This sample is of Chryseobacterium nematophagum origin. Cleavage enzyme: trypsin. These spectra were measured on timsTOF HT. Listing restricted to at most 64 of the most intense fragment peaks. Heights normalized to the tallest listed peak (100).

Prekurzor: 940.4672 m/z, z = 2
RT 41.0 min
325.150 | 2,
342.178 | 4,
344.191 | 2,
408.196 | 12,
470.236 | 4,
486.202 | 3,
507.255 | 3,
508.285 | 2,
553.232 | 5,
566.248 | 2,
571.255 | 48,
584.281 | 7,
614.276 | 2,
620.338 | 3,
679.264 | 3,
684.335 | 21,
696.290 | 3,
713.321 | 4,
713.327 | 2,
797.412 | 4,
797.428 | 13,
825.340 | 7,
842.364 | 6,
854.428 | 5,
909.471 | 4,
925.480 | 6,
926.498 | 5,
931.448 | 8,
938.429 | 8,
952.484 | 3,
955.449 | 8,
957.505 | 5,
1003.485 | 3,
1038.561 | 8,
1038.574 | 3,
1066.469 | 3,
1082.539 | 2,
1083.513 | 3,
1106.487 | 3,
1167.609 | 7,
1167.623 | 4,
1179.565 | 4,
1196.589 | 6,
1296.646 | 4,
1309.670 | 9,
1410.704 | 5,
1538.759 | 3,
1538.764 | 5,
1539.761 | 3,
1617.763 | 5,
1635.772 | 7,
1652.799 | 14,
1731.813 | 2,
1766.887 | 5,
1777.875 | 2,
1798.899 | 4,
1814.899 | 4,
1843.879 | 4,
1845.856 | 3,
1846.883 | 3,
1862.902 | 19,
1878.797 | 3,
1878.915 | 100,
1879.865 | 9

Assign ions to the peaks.
408.20: y3, 571.26: y4, 684.34: y5, 797.43: y6, 925.48: y7, 1038.56: y8, 1167.61: y9, 1296.65: y10, 1410.70: y11, 1538.76: y12, 1652.80: y13, 342.18: b3, 470.24: b4, 584.28: b5, 713.32: b6, 842.36: b7, 955.45: b8, 1083.51: b9, 1196.59: b10, 1309.67: b11, 344.19: y3-CH4SO, 507.26: y4-CH4SO, 620.34: y5-CH4SO, 1635.77: y13-NH3, 325.15: b3-NH3, 696.29: b6-NH3, 825.34: b7-NH3, 938.43: b8-NH3, 1066.47: b9-NH3, 1179.57: b10-NH3, 931.45: p-H2O++, 1539.76: y12 13C

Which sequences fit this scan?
{"NLNQNEEIQLIYNM(ox)K": "confident"}